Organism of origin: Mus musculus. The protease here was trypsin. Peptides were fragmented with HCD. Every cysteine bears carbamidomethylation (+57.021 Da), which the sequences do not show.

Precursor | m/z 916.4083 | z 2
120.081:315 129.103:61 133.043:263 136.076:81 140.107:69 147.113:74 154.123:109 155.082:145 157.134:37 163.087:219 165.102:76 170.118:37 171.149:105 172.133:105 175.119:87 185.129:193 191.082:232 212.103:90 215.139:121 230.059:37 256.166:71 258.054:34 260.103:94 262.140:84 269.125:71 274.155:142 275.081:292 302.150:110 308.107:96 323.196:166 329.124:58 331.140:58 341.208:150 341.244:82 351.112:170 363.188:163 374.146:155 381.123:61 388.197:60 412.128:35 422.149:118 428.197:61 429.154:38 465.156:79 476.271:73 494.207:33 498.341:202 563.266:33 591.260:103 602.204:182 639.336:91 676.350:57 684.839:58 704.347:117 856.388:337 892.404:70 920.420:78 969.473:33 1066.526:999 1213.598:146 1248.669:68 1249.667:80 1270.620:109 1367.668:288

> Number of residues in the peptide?
Peptide length = 15 residues.

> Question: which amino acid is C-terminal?
K = lysine.

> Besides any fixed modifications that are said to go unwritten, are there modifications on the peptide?
Yes: carbamylation on the N-terminus.

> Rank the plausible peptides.
(+43.01)-FCNPGFPIGCYITDK (prob. 90%)

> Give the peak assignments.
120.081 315 Imm-F
129.103 61 y1-H2O
133.043 263 Imm-C(cam)
136.076 81 Imm-Y
140.107 69 ?
147.113 74 y1
154.123 109 ?
155.082 145 int. PG
157.134 37 ?
163.087 219 a1
165.102 76 ?
170.118 37 ?
171.149 105 ?
172.133 105 ?
175.119 87 ?
185.129 193 ?
191.082 232 b1
212.103 90 int. NP
215.139 121 int. IT
230.059 37 ?
256.166 71 ?
258.054 34 ?
260.103 94 ?
262.140 84 y2
269.125 71 int. NPG
274.155 142 ?
275.081 292 int. CN
302.150 110 int. PGF
308.107 96 ?
323.196 166 ?
329.124 58 ?
331.140 58 ?
341.208 150 ?
341.244 82 ?
351.112 170 b2
363.188 163 y3
374.146 155 ?
381.123 61 int. GCY
388.197 60 ?
412.128 35 ?
422.149 118 ?
428.197 61 int. PIGC
429.154 38 int. CNPG
465.156 79 b3
476.271 73 y4
494.207 33 int. IGCY
498.341 202 ?
563.266 33 ?
591.260 103 int. PIGCY
602.204 182 b5-NH3
639.336 91 y5
676.350 57 ?
684.839 58 ?
704.347 117 int. PIGCYI
856.388 337 y7
892.404 70 ?
920.420 78 ?
969.473 33 y8
1066.526 999 y9
1213.598 146 y10
1248.669 68 ?
1249.667 80 ?
1270.620 109 y11
1367.668 288 y12